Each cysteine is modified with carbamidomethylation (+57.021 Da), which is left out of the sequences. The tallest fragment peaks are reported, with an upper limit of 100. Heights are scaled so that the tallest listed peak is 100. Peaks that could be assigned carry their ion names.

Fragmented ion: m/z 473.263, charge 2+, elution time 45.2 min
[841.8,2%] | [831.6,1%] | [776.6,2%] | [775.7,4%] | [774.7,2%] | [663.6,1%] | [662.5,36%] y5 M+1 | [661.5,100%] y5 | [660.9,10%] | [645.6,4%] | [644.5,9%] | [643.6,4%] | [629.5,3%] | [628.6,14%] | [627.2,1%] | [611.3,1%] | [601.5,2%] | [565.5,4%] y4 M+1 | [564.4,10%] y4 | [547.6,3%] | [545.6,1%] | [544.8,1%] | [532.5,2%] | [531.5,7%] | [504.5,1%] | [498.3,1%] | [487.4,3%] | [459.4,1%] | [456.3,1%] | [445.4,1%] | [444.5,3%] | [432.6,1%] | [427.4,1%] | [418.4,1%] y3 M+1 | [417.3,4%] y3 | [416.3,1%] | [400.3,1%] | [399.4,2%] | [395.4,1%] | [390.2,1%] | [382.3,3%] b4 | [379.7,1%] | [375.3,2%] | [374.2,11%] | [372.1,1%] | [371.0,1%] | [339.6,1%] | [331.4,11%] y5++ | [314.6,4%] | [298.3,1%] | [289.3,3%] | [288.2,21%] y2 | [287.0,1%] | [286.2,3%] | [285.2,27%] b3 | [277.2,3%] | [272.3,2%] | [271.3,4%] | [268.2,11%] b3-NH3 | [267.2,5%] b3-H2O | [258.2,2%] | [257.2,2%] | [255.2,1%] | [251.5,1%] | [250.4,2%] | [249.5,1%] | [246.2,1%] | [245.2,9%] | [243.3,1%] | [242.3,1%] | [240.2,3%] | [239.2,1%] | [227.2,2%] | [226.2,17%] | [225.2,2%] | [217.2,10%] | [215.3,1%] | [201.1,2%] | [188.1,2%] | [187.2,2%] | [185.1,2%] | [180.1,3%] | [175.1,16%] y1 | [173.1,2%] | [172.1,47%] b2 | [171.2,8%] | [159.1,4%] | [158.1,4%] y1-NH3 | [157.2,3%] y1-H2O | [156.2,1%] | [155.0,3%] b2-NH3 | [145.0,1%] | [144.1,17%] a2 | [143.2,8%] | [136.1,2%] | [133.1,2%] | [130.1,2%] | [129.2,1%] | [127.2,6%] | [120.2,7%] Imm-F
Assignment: NGIPFELR
Estimated confidence: 0.99
Modifications: none
Intensity explained: 58%
Cleavages seen: 6 of 7
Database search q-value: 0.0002
Stretches of unproven order: N1-G2

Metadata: The sample originates from Sus scrofa domesticus. Sample details: strain: Yorkshire; material: seminal plasma extracellular vesicles; extract: ultracentrifugation-isolated vesicles, urea lysis, FASP trypsin digest. enzyme=trypsin. MS instrument: Orbitrap Fusion | fragmentation: HCD. Low-resolution MS/MS; allow 0.5 m/z on fragment masses.